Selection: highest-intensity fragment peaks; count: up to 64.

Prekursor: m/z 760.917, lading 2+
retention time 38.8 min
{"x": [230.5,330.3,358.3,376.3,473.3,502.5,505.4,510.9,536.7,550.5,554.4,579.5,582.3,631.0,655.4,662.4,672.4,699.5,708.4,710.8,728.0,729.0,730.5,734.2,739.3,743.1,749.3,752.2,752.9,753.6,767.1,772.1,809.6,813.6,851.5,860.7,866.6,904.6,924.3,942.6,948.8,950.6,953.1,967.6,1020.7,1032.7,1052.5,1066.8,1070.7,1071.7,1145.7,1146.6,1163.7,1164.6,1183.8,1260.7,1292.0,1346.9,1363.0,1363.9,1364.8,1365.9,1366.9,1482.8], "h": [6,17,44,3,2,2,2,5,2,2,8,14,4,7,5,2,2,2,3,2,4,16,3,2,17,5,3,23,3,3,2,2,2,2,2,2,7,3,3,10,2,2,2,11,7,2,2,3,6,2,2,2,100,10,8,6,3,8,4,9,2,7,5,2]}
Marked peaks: 1163.7 is y11, 358.3 is b1, 752.2 is parent-18(2+), 330.3 is a1, 579.5 is y5, 967.6 is y9, 1164.6 is y11 13C, 942.6 is b7, 554.4 is b3, 1346.9 is b11, 1183.8 is b10, 866.6 is y8, 1070.7 is b9, 655.4 is b4, 708.4 is y6, 1066.8 is y10, 813.6 is b6, 950.6 is y9-17, 1145.7 is y11-18, 1071.7 is b9 13C
Match: [+229.1629]-QPVTGTEGALYR
Reliability: very strong, 99%
Calculated mass: 1519.8197 Da; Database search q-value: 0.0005; Source protein: LIM and cysteine-rich domains protein 1 (Lmcd1, Q8VEE1); Position in protein: 142-153; Taxon: Mus musculus

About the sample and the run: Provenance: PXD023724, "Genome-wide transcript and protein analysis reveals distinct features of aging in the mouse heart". The sample comes from Mus musculus. Cross-sectional aging study of hearts from genetically diverse Diversity Outbred mice at 6, 12 and 18 months of age, combining transcriptome and TMT proteome data to find age-related changes and genetic loci modulating them. Ten mice of mixed age and sex were labelled per TMT 10-plex batch, and each batch was fractionated. Conditions of this sample: strain: Diversity Outbred; material: heart; mixed in run: 10 mice of ages 6, 12 and 18 months, both sexes. Digestion was done with trypsin. Spectra were recorded on Orbitrap Fusion using CID fragmentation. Fragment m/z values are accurate only to about 0.5.